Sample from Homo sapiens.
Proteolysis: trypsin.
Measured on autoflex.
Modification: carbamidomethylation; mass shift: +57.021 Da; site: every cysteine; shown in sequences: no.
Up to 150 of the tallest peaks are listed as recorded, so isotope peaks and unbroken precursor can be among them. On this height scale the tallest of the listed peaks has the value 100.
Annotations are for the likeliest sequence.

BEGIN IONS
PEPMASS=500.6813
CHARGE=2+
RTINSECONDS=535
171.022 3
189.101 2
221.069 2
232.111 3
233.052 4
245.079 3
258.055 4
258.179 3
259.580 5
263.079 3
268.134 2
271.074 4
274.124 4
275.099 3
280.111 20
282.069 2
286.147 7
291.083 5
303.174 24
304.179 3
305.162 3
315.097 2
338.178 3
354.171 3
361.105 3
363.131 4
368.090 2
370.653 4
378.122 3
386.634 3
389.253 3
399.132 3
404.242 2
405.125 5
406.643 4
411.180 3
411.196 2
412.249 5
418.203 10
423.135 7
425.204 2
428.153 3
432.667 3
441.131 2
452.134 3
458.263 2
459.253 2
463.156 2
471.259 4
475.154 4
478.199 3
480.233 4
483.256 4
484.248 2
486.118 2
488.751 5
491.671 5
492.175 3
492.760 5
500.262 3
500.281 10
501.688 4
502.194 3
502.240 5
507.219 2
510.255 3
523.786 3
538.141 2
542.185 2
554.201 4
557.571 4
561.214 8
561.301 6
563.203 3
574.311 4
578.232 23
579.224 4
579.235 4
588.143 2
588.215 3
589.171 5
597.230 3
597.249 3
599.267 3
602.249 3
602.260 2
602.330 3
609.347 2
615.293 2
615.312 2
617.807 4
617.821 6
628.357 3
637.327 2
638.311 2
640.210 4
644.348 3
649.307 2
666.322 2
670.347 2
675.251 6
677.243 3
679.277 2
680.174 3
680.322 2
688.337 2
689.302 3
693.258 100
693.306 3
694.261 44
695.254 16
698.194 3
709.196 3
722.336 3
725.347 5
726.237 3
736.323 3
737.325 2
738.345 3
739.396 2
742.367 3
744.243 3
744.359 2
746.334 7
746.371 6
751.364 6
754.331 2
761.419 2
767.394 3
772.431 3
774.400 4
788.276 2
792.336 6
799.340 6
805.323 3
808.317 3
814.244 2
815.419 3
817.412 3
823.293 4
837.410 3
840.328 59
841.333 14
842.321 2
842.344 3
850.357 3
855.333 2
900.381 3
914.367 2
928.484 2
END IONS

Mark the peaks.
mz,ion
280.111,a2
286.147,y2-NH3
303.174,y2
304.179,y2+i
405.125,b3-H2O
418.203,y3
423.135,b3
491.671,parent-H2O²⁺
492.175,parent-H2O²⁺+i
578.232,y4
579.235,y4+i
675.251,y5-H2O
680.174,b5-H2O
693.258,y5
694.261,y5+i
698.194,b5
823.293,y6-NH3
840.328,y6
841.333,y6+i
842.344,y6+2i

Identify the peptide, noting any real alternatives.
CFDCDQR (near certain, 99%)